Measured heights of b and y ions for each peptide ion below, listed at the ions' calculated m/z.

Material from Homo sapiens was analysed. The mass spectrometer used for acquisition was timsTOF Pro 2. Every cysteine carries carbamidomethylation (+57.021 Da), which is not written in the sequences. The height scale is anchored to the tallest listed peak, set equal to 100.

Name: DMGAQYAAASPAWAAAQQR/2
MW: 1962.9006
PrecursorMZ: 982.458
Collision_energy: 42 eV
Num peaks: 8
503.192 53 b5
573.310 71 y5
666.255 24 b6
998.517 100 y9
1085.549 67 y10
1156.586 20 y11
1298.660 49 y13
1589.782 27 y15

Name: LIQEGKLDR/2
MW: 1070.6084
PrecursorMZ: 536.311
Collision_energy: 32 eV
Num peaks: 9
227.175 40 b2
290.146 29 y2
355.234 100 b3
403.230 12 y3
531.325 52 y4
588.346 80 y5
717.389 92 y6
845.448 73 y7
958.532 15 y8

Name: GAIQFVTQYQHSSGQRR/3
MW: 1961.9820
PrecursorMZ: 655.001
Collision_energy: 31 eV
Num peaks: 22
242.150 43 b3
370.208 8 b4
414.215 26 y7++
459.279 30 y3
478.244 27 y8++
516.300 6 y4
517.277 34 b5
559.776 76 y9++
603.332 8 y5
616.345 4 b6
623.805 10 y10++
674.329 81 y11++
690.364 9 y6
717.393 15 b7
723.863 100 y12++
724.352 21 b13++
797.398 46 y13++
816.892 9 b15++
827.423 4 y7
861.427 39 y14++
917.969 16 y15++
955.482 22 y8

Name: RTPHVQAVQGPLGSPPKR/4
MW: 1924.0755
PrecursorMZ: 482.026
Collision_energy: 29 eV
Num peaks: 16
360.201 9 b6++
395.720 55 b7++
400.267 38 y3
445.254 19 b8++
492.268 19 b4
497.319 19 y4
537.794 100 b10++
586.320 19 b11++
591.336 64 b5
641.373 39 y6
671.373 18 b13++
719.395 23 b6
754.457 35 y7
834.471 34 y16++
889.500 40 b8
908.531 8 y9

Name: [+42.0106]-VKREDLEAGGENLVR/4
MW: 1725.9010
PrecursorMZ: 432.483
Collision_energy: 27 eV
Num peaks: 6
472.743 87 y9++
529.285 38 y10++
555.325 38 b4
744.400 68 y7
1057.564 62 y10
1172.591 100 y11

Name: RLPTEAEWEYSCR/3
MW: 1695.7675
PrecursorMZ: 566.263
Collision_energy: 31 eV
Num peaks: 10
335.150 90 y2
422.182 100 y3
585.245 76 y4
597.336 71 b5
668.373 34 b6
714.288 89 y5
714.298 27 y11++
797.415 72 b7
900.367 57 y6
1029.409 13 y7

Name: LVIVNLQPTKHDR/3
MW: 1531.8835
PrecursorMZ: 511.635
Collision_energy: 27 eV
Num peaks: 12
326.244 90 b3
427.205 13 y3
497.775 56 y8++
554.797 58 y9++
555.300 63 y4
604.331 100 y10++
656.347 65 y5
660.873 14 y11++
710.407 88 y12++
753.400 88 y6
881.459 41 y7
1108.586 15 y9

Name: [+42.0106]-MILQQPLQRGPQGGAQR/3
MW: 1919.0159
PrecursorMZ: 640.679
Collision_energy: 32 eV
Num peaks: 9
357.188 82 y7++
400.226 58 b3
528.285 87 b4
584.321 73 y11++
616.316 33 y6
760.906 100 y14++
809.430 58 b15++
866.480 26 b7
1304.714 46 b11

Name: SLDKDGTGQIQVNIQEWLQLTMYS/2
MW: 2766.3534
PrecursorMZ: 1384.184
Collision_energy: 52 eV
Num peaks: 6
269.113 100 y2
400.154 42 y3
717.341 47 b7
1242.632 29 b12
1469.759 13 b14
1525.736 25 y12

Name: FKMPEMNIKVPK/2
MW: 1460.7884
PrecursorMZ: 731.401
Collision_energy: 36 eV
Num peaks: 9
244.166 45 y2
276.171 59 b2
407.211 100 b3
504.264 47 b4
633.307 72 b5
878.390 27 b7
1055.592 35 y9
1186.632 24 y10
1218.637 10 b10

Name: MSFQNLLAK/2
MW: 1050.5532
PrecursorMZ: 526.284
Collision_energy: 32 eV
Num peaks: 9
218.150 77 y2
219.080 33 b2
331.234 49 y3
444.318 14 y4
558.361 36 y5
608.250 40 b5
686.420 89 y6
833.488 100 y7
920.520 67 y8